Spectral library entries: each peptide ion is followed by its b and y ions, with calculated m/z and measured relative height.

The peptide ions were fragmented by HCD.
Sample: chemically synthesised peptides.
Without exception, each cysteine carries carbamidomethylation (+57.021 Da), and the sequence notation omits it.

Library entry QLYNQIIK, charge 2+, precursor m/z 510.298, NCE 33
147.113 / 79.0 y1
242.150 / 18.0 b2
260.197 / 51.0 y2
373.281 / 21.0 y3
389.727 / 9.0 y6²⁺
405.213 / 6.0 b3
519.256 / 31.0 b4
615.382 / 70.0 y5
647.315 / 6.0 b5
778.446 / 100.0 y6
891.530 / 16.0 y7

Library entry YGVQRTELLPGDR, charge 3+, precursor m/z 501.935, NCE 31
175.119 / 17.0 y1
221.092 / 10.0 b2
222.614 / 32.0 y4²⁺
279.156 / 2.0 y5²⁺
290.146 / 1.0 y2
320.160 / 1.0 b3
347.167 / 8.0 y3
417.709 / 9.0 b7²⁺
444.220 / 100.0 y4
474.251 / 9.0 b8²⁺
528.793 / 5.0 y9²⁺
557.304 / 10.0 y5
592.823 / 20.0 y10²⁺
604.320 / 2.0 b5
642.357 / 24.0 y11²⁺
670.388 / 5.0 y6
670.868 / 74.0 y12²⁺
705.368 / 1.0 b6
834.410 / 13.0 b7
947.495 / 22.0 b8
1060.579 / 6.0 b9

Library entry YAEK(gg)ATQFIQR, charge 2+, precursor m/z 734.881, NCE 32
175.119 / 15.0 y1
235.108 / 27.0 b2
303.178 / 21.0 y2
416.262 / 12.0 y3
553.309 / 14.0 y8²⁺
563.330 / 30.0 y4
691.389 / 23.0 y5
792.436 / 68.0 y6
863.473 / 100.0 y7
1105.611 / 27.0 y8
1234.654 / 24.0 y9

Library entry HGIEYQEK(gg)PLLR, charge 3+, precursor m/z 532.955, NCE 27
175.119 / 6.0 y1
195.088 / 3.0 b2
249.674 / 11.0 y4²⁺
288.203 / 4.0 y2
300.642 / 1.0 b5²⁺
308.172 / 3.0 b3
364.672 / 2.0 b6²⁺
370.742 / 8.0 y5²⁺
401.287 / 3.0 y3
435.264 / 3.0 y6²⁺
437.214 / 16.0 b4
498.340 / 100.0 y4
550.262 / 13.0 b8²⁺
580.825 / 3.0 y8²⁺
600.278 / 19.0 b5
645.346 / 1.0 y9²⁺
701.888 / 1.0 y10²⁺
711.872 / 1.0 b11²⁺
728.336 / 15.0 b6
730.399 / 2.0 y11²⁺
740.478 / 14.0 y5
857.379 / 18.0 b7
869.520 / 17.0 y6
997.579 / 2.0 y7
1099.517 / 3.0 b8

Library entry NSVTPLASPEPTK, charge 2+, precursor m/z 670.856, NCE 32
147.113 / 4.0 y1
202.082 / 36.0 b2
248.160 / 2.0 y2
301.151 / 44.0 b3
345.213 / 28.0 y3
402.198 / 23.0 b4
470.261 / 24.0 y9²⁺
474.256 / 1.0 y4
520.785 / 7.0 y10²⁺
571.309 / 33.0 y5
658.341 / 23.0 y6
729.378 / 20.0 y7
842.462 / 8.0 y8
939.515 / 100.0 y9
1040.562 / 41.0 y10
1139.631 / 9.0 y11

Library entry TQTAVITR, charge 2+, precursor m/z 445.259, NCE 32
175.119 / 8.0 y1
230.114 / 27.0 b2
276.167 / 7.0 y2
331.161 / 4.0 b3
389.251 / 19.0 y3
488.319 / 21.0 y4
559.356 / 31.0 y5
660.404 / 100.0 y6
788.462 / 2.0 y7

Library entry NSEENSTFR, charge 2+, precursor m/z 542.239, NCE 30
175.119 / 18.0 y1
202.082 / 57.0 b2
322.187 / 23.0 y2
331.125 / 23.0 b3
423.235 / 26.0 y3
460.167 / 5.0 b4
510.267 / 48.0 y4
624.310 / 78.0 y5
753.353 / 100.0 y6
882.395 / 87.0 y7
969.427 / 17.0 y8